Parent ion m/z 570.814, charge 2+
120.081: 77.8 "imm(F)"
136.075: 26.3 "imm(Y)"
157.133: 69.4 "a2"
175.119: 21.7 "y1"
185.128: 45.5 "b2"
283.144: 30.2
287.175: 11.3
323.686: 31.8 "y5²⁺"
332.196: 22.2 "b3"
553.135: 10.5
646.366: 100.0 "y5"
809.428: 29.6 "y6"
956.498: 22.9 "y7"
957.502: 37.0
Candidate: ALFYPQFVR, probability 99%
Theoretical neutral mass: 1139.6128 Da; Residues whose order the peaks leave open: A1-L2, P5-V8

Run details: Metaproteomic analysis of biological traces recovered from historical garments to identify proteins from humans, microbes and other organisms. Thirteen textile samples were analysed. The sample: material: biological traces on historical clothing; extract: SDS-PAGE single band, trypsin digest. Digestion was done with trypsin. The instrument was Orbitrap Astral.